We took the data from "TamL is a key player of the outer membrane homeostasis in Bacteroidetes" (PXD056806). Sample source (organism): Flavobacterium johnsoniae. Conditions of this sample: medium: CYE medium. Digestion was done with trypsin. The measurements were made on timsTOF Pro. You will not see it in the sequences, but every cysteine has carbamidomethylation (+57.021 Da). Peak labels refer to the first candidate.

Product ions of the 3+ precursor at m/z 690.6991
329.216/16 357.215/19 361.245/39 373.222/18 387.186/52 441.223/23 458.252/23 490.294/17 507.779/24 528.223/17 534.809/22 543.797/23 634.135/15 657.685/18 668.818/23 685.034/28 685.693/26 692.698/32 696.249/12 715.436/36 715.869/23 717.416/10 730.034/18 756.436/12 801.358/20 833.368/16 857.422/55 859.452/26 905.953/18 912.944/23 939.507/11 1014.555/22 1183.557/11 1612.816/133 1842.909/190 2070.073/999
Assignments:
361.245  y3
490.294  y4
715.436  y6
1014.555  y9
507.779  y9^2+
1612.816  y15
857.422  y16^2+
1842.909  y17
357.215  b3
905.953  b17^2+
939.507  y8-H2O
912.944  y17-H2O^2+
329.216  a3
2070.073  precursor
Peptide matches: {"VKETPSLDDAGNQPKETIK": "highly likely"}
Explained intensity: 77%; Observed mass: 2069.075 Da